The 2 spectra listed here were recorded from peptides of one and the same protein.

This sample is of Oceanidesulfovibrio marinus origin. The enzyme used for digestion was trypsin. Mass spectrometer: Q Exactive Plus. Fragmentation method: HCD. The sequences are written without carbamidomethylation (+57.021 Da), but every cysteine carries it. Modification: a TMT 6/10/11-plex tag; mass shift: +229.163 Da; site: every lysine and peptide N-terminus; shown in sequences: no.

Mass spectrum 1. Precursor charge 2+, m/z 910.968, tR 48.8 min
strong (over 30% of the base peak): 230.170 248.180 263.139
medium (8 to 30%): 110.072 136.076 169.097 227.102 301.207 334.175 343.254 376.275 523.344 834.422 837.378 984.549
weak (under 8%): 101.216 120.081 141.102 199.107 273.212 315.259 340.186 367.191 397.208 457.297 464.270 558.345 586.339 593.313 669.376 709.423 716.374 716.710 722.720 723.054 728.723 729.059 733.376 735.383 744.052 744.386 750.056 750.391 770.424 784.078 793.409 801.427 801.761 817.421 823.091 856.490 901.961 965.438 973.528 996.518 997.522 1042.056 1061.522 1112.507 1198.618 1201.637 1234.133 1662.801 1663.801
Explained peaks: [(376.275, "y1 +K"), (523.344, "y2 +F"), (709.423, "y3 +W"), (856.490, "y4 +F"), (984.549, "y6 +GA"), (301.207, "b1 +A"), (464.270, "b2 +Y"), (593.313, "b3 +E"), (837.378, "b5 +ED"), (965.438, "b7 +GA"), (1112.507, "b8 +F"), (273.212, "a1"), (901.961, "parent-H2O²⁺"), (120.081, "imm F"), (136.076, "imm Y"), (230.170, "cleaved tag")]
Matches:
- AYEEDGAFWFK (confidence 0.99)

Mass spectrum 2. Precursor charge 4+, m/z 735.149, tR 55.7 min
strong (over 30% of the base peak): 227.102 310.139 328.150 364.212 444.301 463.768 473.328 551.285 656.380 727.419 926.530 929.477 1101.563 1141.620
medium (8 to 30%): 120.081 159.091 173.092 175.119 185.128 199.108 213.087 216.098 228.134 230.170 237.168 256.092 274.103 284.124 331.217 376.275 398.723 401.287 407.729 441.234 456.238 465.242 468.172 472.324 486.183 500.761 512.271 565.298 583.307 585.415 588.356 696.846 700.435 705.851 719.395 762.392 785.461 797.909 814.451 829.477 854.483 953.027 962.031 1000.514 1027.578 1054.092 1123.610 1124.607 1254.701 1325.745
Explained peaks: [(175.119, "y1 +R"), (401.287, "y3 +LL"), (472.324, "y4 +A"), (700.435, "y6 +DI"), (829.477, "y7 +E"), (926.530, "y8 +P"), (463.768, "y8²⁺"), (1027.578, "y9 +T"), (1141.620, "y10 +N"), (1254.701, "y11 +L"), (1325.745, "y12 +A"), (331.217, "b1 +T"), (444.301, "b2 +I"), (656.380, "b4 +PD"), (727.419, "b5 +A"), (814.451, "b6 +S"), (929.477, "b7 +D"), (1000.514, "b8 +A"), (1101.563, "b9 +T"), (1123.610, "y10-H2O"), (173.092, "int. AT"), (185.128, "int. LA"), (199.108, "int. TP"), (213.087, "int. PD"), (216.098, "int. NT"), (227.102, "int. PE"), (228.134, "int. LN"), (256.092, "int. DAS-H2O"), (274.103, "int. DAS"), (284.124, "int. PDA"), (310.139, "int. TPE-H2O"), (328.150, "int. TPE"), (441.234, "int. PETL"), (486.183, "int. PDASD"), (512.271, "int. PETLA"), (583.307, "int. PETLAA"), (230.170, "cleaved tag"), (1124.607, "y10-H2O M+1")]
Matches:
- TIPDASDATPETLAALNTPEDIALLR (confidence 0.99)

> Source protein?
Arginine--tRNA ligase (argS, A0ABX6NAA8).

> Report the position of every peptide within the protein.
AYEEDGAFWFK (283-293), TIPDASDATPETLAALNTPEDIALLR (455-480).

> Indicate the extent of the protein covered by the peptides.
37 of 559 residues covered (7%).